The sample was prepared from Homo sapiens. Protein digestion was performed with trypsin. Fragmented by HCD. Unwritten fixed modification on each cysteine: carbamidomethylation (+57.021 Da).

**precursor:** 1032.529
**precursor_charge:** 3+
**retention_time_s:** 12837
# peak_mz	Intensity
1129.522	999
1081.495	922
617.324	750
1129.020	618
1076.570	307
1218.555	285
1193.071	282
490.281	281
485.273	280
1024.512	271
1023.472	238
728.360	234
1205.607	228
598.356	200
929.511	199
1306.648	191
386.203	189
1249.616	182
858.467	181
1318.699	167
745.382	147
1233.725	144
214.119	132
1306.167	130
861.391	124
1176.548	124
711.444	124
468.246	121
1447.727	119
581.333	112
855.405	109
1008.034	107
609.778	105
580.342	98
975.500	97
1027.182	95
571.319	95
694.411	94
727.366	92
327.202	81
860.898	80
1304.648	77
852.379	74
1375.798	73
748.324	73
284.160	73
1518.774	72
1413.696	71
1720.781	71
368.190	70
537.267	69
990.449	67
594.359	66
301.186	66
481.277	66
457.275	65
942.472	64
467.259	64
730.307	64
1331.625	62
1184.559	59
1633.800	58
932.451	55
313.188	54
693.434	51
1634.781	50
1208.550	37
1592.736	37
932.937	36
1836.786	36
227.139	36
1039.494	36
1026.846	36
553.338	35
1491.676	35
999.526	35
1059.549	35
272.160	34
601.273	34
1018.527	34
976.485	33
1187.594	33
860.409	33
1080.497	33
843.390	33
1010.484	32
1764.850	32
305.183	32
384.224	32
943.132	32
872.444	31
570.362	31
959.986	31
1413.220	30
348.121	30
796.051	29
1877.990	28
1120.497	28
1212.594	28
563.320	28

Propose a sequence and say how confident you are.
TAVNVLLKPNPLDQTCIHPESYDIAMR
Reliability: 99%

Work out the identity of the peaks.
y4 490.281
y7 855.405
y9 1081.495
y10 1218.555
y10(2+) 609.778
y11 1331.625
y12 1491.676
y13 1592.736
y14 1720.781
y14(2+) 860.898
y17(2+) 1023.472
y18(2+) 1080.497
y19(2+) 1129.020
y20(2+) 1193.071
y21(2+) 1249.616
y22(2+) 1306.167
b3 272.160
b4 386.203
b5 485.273
b6 598.356
b7 711.444
b13 1375.798
b17 1877.990
b18(2+) 1008.034
y10-17(2+) 601.273
y14-17(2+) 852.379
y19-17(2+) 1120.497
y20-17(2+) 1184.559
b4-18 368.190
b5-18 467.259
b5-17 468.246
b6-18 580.342
b6-17 581.333
b7-18 693.434
b7-17 694.411
b18-17(2+) 999.526
a5 457.275
a6 570.362
p-17(3+) 1026.846
int VN 214.119
int VNV 313.188
int NVL 327.202
int AVNV 384.224
int PNPLD 537.267
p-17(3+) isotope 1027.182
y19(2+) isotope 1129.522

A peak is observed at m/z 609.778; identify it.
m/z 609.778 is identified as y10(2+), representing the last 10 residues (HPESYDIAMR), charge 2+.